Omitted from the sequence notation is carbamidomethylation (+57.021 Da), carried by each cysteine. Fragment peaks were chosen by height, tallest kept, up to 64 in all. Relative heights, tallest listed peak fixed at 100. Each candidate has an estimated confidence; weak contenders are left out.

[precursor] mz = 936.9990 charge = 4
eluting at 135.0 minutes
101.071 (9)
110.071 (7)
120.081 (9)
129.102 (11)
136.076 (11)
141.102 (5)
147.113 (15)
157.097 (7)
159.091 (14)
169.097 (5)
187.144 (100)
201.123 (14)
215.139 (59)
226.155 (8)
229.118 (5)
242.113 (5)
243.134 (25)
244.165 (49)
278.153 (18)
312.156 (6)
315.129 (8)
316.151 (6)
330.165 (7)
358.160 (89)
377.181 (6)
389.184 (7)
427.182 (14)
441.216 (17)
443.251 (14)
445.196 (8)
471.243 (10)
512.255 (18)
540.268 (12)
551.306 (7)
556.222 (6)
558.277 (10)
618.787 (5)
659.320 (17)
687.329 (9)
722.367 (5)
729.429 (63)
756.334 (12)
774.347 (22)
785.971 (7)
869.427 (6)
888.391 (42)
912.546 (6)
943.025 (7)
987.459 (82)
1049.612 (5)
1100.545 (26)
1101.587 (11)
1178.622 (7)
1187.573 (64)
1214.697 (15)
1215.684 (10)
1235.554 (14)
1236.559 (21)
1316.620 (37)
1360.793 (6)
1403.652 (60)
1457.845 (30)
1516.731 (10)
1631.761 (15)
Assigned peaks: Q immonium (101.071), H immonium (110.071), F immonium (120.081), y1-H2O (129.102), Y immonium (136.076), y1 (147.113), W immonium (159.091), a2 (187.144), b2 (215.139), y2-H2O (226.155), int. SPG (242.113), y2 (244.165), int. AQD (315.129), int. PGYA (389.184), y13++ (729.429), y14++ (785.971), y8 (912.546), y17++ (943.025), y9 (1049.612), y12 (1360.793), y13 (1457.845)
Possible peptides:
1) TISPGYAITIHNGTFTWAQDLPPTLHSLNIQIPK (confidence 0.90)
Modifications: none
Formula: C173H266N44O49
Calculated monoisotopic mass: 3743.9675 Da
Precursor mass error: -0.2 ppm
Intensity explained: 35%
Cleavages seen: 9 of 33
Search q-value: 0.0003
From protein: ATP-binding cassette sub-family C member 3 (Abcc3, B2RX12)
Taxon: Mus musculus
Order not fixed by the main ion series: T1-I2, S3-W17, A18-D20, P23-L25, S27-I32

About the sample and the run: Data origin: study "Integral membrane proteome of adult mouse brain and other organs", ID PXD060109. Origin (species): Mus musculus. The protease here was trypsin.